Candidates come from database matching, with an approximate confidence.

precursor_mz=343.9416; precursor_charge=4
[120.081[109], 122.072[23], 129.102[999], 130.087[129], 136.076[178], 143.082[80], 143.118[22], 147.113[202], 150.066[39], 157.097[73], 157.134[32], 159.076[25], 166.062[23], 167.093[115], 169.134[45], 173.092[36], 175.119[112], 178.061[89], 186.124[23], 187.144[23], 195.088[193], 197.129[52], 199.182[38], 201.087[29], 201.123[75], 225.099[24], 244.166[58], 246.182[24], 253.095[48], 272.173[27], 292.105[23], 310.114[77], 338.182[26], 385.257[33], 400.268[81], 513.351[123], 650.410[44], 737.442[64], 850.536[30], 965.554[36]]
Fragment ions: y(1)-H2O at 129.102, y(1) at 147.113, y(1)-NH3 at 130.087, y(4) at 513.351, y(3) at 400.268, int. GHD at 310.114, y(6) at 737.442, y(2) at 244.166, y(5) at 650.410, y(8) at 965.554, int. LSH at 338.182, a(3) at 186.124
Candidates: {"GGVGHDLSHIRPK": "99%"}
Mods: none; Molecular formula: C59H97N21O17; Bonds covered: 7 of 12; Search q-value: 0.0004; Order taken from the database: G1-H5, D6-L7

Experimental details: The proteins had been digested by trypsin. Acquired on Q Exactive HF with HCD.